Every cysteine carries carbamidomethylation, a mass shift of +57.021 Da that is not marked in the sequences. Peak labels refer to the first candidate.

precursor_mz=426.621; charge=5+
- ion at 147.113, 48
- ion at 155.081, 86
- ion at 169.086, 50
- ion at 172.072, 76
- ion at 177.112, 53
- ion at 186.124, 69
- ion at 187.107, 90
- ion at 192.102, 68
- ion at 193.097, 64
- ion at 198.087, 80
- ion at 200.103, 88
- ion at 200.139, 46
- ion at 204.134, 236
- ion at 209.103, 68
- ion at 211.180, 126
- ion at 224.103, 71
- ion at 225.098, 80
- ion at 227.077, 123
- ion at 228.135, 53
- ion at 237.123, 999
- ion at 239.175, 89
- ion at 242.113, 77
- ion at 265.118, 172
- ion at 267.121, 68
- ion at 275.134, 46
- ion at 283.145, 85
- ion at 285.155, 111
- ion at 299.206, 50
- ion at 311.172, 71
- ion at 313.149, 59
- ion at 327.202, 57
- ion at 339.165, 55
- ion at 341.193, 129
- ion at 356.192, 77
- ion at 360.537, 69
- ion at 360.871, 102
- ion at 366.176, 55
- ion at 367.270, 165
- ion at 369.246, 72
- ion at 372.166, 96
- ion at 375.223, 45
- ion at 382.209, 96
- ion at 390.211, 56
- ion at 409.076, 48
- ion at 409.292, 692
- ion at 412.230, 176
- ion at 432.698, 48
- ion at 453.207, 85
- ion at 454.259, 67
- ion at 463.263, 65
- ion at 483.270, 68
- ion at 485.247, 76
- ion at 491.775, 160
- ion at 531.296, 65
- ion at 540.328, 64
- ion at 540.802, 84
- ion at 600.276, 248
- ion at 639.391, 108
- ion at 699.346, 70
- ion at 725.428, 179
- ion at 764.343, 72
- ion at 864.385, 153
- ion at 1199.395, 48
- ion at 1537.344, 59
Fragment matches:
m/z 147.113: y1 +K
m/z 204.134: y2 +G
m/z 341.193: y3 +H
m/z 412.230: y4 +A
m/z 540.328: y5 +K
m/z 639.391: y6 +V
m/z 463.263: y9++ +SAQ
m/z 491.775: y10++ +G
m/z 360.537: y11+++ +P
m/z 265.118: b2 +TY
m/z 864.385: b7
m/z 432.698: b7++
m/z 186.124: y2-H2O
m/z 187.107: y2-NH3
m/z 454.259: y9-H2O++
m/z 531.296: y11-H2O++
m/z 366.176: b6-H2O++
m/z 237.123: a2
m/z 224.103: int SPG-H2O
m/z 242.113: int SPG
m/z 299.206: int VKA
m/z 313.149: int PGSA
m/z 372.166: int FSH
m/z 453.207: int SHID
m/z 485.247: int FSHI
Assignment: TYFSHIDVSPGSAQVKAHGK
Probability correct: 99%
Modified residues: none | Backbone bonds with an ion: 11 of 19 | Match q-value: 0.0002 | Residues the ladder does not order: T1-Y2, F3-D7, V8-S9, S12-Q14

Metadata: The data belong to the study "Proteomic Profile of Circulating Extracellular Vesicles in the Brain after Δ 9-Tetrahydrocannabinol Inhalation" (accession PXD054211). The sample analysed here came from Rattus norvegicus. Cleavage enzyme: trypsin. Acquisition was done on Q Exactive HF-X.